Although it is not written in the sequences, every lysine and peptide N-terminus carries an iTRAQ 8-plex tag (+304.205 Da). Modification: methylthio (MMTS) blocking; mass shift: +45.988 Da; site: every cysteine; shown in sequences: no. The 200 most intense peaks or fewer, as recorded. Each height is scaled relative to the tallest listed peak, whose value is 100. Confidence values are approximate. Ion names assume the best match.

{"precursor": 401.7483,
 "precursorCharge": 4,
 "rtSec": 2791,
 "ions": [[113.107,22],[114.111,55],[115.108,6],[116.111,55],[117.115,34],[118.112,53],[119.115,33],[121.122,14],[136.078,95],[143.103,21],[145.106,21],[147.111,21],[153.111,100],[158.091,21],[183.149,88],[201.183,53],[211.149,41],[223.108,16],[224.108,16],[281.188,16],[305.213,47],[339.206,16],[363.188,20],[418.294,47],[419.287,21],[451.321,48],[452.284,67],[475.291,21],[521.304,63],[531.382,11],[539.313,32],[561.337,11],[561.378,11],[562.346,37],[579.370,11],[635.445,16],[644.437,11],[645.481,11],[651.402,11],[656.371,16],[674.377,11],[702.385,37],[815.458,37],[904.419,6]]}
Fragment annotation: reporter ion = 113.107 | reporter ion = 114.111 | reporter ion = 115.108 | reporter ion = 116.111 | reporter ion = 117.115 | reporter ion = 118.112 | reporter ion = 119.115 | reporter ion = 121.122 | Imm-Y = 136.078 | tag ion = 305.213 | internal PIQ = 339.206 | y1 = 451.321 | b1 = 452.284 | b2-H2O = 521.304 | b2 = 539.313 | y2-NH3 = 562.346 | y2 = 579.370 | a3 = 674.377 | b3 = 702.385 | b4 = 815.458
Suggested sequence: FSYLPIQK
Posterior probability: 99%
Elemental formula: C63[13C]14H122N16[15N]2O18
Theoretical neutral mass: 1602.9595 Da
Error: +2.9 ppm
Share of listed intensity explained: 55%
Cleavages seen: 6 of 7
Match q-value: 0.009
Protein match: Integrin alpha-6 (ITGA6, P23229)
Residues: 691-698
Protein's organism: Homo sapiens
Stretches of unproven order: P5-I6

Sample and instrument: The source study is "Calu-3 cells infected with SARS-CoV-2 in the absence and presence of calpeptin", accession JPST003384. Sample organism: Homo sapiens. Experimental condition: strain: Calu-3; material: cells. The proteins were cleaved with trypsin. MS used: TripleTOF 5600.